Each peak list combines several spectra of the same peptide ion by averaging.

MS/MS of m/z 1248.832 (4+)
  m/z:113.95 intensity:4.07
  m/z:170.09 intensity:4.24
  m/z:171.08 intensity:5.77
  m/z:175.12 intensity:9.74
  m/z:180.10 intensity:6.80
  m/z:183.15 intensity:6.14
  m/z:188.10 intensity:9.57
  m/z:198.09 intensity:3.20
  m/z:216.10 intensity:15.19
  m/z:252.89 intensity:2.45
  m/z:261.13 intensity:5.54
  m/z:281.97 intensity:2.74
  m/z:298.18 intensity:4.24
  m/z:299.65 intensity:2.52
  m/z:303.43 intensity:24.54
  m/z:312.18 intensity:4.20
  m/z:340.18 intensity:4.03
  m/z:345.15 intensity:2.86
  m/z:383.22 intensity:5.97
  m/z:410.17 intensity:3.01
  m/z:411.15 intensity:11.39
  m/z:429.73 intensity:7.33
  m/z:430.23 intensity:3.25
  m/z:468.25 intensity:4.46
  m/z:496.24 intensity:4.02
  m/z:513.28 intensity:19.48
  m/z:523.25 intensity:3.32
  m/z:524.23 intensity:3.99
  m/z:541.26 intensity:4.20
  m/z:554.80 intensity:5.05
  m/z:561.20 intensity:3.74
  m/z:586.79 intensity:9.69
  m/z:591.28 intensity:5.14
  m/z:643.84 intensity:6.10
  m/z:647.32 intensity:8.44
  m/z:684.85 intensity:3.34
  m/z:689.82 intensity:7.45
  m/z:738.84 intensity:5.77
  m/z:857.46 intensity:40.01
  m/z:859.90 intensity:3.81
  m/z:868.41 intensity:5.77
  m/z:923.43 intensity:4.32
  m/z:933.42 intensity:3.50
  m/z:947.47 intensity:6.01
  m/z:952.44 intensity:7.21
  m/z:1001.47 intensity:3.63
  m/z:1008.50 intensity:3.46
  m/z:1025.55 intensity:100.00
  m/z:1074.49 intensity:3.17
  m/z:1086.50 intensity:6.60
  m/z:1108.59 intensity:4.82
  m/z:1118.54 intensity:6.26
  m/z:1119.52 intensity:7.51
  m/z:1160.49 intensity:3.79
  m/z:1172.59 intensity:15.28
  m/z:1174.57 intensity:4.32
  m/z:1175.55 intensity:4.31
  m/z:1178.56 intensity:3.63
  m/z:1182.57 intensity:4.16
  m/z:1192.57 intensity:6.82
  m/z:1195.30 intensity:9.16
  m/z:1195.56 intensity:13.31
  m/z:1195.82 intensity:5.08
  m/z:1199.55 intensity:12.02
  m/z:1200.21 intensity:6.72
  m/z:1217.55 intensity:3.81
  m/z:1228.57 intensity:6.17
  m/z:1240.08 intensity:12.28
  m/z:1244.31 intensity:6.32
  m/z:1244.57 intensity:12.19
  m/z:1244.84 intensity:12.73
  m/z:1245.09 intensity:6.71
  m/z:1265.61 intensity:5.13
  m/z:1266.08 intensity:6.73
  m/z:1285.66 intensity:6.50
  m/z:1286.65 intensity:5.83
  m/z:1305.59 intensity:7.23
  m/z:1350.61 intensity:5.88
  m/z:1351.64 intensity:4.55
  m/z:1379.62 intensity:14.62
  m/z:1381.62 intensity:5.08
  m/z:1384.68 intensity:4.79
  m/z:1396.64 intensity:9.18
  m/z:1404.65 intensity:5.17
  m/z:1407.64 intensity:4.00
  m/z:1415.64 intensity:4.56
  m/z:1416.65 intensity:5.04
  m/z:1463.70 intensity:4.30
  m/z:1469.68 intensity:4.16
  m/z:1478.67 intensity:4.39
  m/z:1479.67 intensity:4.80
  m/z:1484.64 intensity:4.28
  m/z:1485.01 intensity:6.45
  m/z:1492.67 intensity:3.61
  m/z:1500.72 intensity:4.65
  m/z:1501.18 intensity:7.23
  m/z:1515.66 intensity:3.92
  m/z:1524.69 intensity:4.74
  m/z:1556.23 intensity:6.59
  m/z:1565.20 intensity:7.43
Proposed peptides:
#1 QSPDINQGVDRADPLEQGAGDQGLM[Oxidation]FGYATN[Deamidated]ETDVLM[Oxidation]PAPITYAHR 80%
#2 QSPDIN[Deamidated]QGVDRADPLEQGAGDQGLM[Oxidation]FGYATNETDVLM[Oxidation]PAPITYAHR 10%
Protein's organism: Escherichia coli
Marked peaks (first sequence):
- y1, 175.12
- y2, 312.18
- y3, 383.22
- y5, 647.32
- y7, 857.46
- y9, 1025.55
- y9^2, 513.28
- y10, 1172.59
- y10^2, 586.79
- y11, 1285.66
- y21^2, 1192.57
- y22^2, 1266.08
- y27^2, 1501.18
- y29^2, 1565.20
- y30^3, 1086.50
- y33^3, 1199.55
- b2, 216.10
- b5, 541.26
- b13, 1396.64
- b16^2, 868.41
- y9-17, 1008.50
- y10-64, 1108.59
- y10-64^2, 554.80
- y26-18^2, 1463.70
- y27-17^2, 1492.67
- y29-18^2, 1556.23
- b2-18, 198.09
- b4-18, 410.17
- b4-17, 411.15
- b5-18, 523.25
- b5-17, 524.23
- b13-17, 1379.62
- b13-18^2, 689.82
- b14-17^2, 738.84
- b16-17^2, 859.90
- b17-18^2, 923.43
- b18-17^2, 952.44
- b28-18^2, 1479.67
- b29-17^2, 1515.66
- a2, 188.10
- precursor-18^4, 1244.31
- precursor-17^4, 1244.57
- internal LM[Oxidation], 261.13
- internal PLE, 340.18
- internal PLEQ, 468.25
- y11 13C, 1286.65

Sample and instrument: The sample under study is from Escherichia coli. MS/MS fragmentation: HCD.